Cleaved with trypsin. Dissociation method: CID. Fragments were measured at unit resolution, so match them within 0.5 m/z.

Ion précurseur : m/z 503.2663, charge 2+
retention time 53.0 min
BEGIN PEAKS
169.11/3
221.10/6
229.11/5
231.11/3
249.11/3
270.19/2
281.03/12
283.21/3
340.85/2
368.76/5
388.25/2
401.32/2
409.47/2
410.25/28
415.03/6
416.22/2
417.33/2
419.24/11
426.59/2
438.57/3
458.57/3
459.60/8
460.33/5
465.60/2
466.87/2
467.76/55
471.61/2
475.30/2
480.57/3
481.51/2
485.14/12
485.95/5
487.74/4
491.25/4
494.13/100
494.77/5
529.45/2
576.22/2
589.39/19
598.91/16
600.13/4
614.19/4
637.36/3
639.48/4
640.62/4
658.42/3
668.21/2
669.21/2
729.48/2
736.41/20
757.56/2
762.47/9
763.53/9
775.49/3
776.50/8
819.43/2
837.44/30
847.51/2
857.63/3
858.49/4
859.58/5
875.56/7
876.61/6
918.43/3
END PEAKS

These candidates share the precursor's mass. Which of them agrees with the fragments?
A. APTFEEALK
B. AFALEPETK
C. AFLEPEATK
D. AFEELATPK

APTFEEALK, choice A.

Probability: 0.99
Fragment assignments: p-H2O(2+) = 494.13; y8(2+) = 467.76; y7 = 837.44; y7-H2O(2+) = 410.25; y6 = 736.41; y5 = 589.39; y7(2+) = 419.24; y6(2+) = 368.76; b8 = 859.58; y4 = 460.33; b2 = 169.11; y7-H2O = 819.43; b3 = 270.19